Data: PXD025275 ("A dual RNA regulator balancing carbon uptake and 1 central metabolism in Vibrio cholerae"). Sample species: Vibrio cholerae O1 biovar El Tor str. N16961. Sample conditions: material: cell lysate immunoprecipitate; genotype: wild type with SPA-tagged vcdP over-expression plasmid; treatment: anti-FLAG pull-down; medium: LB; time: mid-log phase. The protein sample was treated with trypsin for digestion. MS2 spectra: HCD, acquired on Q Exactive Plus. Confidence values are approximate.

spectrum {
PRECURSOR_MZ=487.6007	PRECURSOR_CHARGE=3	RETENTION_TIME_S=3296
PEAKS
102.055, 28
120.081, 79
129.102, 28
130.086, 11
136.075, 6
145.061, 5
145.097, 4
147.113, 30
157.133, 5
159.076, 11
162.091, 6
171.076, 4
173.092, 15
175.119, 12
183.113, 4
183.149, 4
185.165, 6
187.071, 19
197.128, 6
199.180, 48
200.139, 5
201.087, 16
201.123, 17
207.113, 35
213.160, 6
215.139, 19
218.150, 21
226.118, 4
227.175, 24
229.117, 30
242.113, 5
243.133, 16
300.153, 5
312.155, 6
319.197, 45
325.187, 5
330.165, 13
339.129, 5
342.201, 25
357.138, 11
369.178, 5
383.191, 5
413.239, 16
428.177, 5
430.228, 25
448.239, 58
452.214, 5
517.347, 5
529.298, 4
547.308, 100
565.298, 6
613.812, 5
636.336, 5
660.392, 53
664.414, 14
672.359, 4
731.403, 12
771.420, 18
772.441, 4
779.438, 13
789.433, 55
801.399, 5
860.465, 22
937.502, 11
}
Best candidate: LIDASTAEIVETAK
Confidence: high
Modifications: none | Formula: C63H109N15O24 | Calculated monoisotopic mass: 1459.7770 Da | Share of listed intensity explained: 74% | Cleavages seen: 11 of 13 | Protein: Small ribosomal subunit protein uS10 (rpsJ, Q9KNY3) | Measured neutral mass: 1459.780 Da | Order taken from the database: S5-T6
Fragment annotation: [(102.055, "immonium E"), (129.102, "y1-H2O"), (130.086, "y1-NH3"), (145.097, "internal TA-CO"), (147.113, "y1"), (159.076, "internal AS"), (173.092, "internal TA"), (185.165, "internal IV-CO"), (187.071, "internal DA"), (199.180, "a2"), (200.139, "y2-H2O"), (201.087, "internal AE"), (201.123, "y2-NH3"), (213.160, "internal IV"), (215.139, "internal EI-CO"), (218.150, "y2"), (227.175, "b2"), (229.117, "internal ID"), (243.133, "internal EI"), (300.153, "internal IDA"), (312.155, "internal VET-H2O"), (319.197, "y3"), (330.165, "internal VET"), (342.201, "b3"), (413.239, "b4"), (430.228, "y4-H2O"), (448.239, "y4"), (529.298, "y5-H2O"), (547.308, "y5"), (660.392, "y6"), (672.359, "b7"), (771.420, "y7-H2O"), (789.433, "y7"), (801.399, "b8"), (860.465, "y8")]